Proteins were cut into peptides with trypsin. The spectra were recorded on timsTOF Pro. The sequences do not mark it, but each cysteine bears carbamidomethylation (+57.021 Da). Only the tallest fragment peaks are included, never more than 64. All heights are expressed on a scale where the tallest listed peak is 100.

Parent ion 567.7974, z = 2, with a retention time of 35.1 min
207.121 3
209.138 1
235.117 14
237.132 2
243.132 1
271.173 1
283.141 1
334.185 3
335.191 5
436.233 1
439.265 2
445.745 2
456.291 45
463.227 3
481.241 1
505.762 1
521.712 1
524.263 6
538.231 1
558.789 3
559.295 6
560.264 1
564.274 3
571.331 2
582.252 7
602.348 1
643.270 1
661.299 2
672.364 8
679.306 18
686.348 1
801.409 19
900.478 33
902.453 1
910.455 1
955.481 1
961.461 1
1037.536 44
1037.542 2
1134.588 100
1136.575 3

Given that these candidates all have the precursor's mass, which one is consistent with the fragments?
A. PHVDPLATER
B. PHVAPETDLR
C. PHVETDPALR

PHVETDPALR, candidate C. Ion matches (b and y): 5 for A, 5 for B and 10 for C.

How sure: very strong
Fragment annotation: 456.291 [y4], 672.364 [y6], 801.409 [y7], 900.478 [y8], 1037.536 [y9], 235.117 [b2], 334.185 [b3], 463.227 [b4], 564.274 [b5], 679.306 [b6], 271.173 [y2-NH3], 439.265 [y4-NH3], 661.299 [b6-H2O], 207.121 [a2], 558.789 [parent-H2O++], 1134.588 [parent], 209.138 [internal-HV-CO], 237.132 [internal-HV]